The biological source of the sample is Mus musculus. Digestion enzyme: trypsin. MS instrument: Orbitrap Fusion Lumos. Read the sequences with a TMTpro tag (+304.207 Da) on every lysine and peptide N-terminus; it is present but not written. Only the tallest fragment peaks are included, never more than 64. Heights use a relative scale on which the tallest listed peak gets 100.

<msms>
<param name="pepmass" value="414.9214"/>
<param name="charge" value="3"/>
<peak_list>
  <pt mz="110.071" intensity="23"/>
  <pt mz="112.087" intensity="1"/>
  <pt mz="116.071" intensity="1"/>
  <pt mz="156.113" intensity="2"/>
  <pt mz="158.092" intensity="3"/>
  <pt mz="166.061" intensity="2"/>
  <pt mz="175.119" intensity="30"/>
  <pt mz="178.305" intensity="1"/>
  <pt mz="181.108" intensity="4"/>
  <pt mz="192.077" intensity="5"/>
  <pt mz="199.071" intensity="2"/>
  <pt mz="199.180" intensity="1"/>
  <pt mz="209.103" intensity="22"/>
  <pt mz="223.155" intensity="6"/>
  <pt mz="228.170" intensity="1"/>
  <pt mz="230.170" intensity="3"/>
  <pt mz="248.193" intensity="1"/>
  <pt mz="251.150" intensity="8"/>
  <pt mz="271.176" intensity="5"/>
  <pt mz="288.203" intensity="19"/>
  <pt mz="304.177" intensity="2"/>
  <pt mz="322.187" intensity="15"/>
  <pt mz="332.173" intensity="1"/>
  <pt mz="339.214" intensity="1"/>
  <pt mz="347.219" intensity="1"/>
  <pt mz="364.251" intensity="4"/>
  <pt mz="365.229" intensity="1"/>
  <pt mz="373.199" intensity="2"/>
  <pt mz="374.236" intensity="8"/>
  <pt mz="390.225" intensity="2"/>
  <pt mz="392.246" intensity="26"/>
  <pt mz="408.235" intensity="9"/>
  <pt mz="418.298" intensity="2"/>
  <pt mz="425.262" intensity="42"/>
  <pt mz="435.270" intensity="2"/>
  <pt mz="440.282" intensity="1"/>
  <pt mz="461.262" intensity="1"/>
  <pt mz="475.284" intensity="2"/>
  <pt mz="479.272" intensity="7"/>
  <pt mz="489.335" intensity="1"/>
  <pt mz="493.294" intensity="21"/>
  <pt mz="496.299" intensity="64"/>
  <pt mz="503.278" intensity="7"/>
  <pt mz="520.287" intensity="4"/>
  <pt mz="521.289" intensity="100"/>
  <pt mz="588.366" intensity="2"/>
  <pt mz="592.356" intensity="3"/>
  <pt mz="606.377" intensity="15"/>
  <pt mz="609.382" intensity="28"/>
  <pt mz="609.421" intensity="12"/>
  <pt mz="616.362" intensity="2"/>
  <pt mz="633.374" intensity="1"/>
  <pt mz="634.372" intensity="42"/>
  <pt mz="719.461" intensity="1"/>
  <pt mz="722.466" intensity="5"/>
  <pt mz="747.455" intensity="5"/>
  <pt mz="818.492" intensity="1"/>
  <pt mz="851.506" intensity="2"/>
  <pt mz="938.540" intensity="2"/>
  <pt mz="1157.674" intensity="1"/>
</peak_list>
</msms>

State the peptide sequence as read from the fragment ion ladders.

Precursor m/z 414.9214, charge 3+, neutral mass 1241.742 Da.

y ladder, read from the C-terminal end, beginning with water plus a proton (19.018):
y1 175.119: +156.101 = R
y2 288.203: +113.084 = L/I
y3 425.262: +137.059 = H
y4 496.299: +71.037 = A
y5 609.382: +113.083 = L/I
y6 722.466: +113.084 = L/I
y7 851.506: +129.040 = E
Intact peptide (MH+) less the final y ion: 391.24 = S with the terminal +304.21

b fragments, read from the N-terminus, starting with one proton (1.007):
b1 392.246: +391.239 = S with the terminal +304.21
b2 521.289: +129.043 = E
b3 634.372: +113.083 = L/I
b4 747.455: +113.083 = L/I
b5 818.492: +71.037 = A
Step from the last b ion to MH+ less water: 406.25 = residues left unassigned

Peptide: SELLAHLR | calculated mass: 1241.742 Da. The ladders do not distinguish L from I.

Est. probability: 0.99
Peak assignments:
- imm. H, 110.071
- imm. R-17, 112.087
- y1-17, 158.092
- y1, 175.119
- internal AH-28, 181.108
- internal AH, 209.103
- internal HL-28, 223.155
- internal HL, 251.150
- y2-17, 271.176
- y2, 288.203
- internal LAH, 322.187
- a1, 364.251
- b1, 392.246
- y3-17, 408.235
- y3, 425.262
- internal LLAH, 435.270
- y4-17, 479.272
- a2, 493.294
- y4, 496.299
- b2-18, 503.278
- b2, 521.289
- y5-17, 592.356
- a3, 606.377
- y5, 609.382
- b3-18, 616.362
- b3, 634.372
- a4, 719.461
- y6, 722.466
- b4, 747.455
- b5, 818.492
- y7, 851.506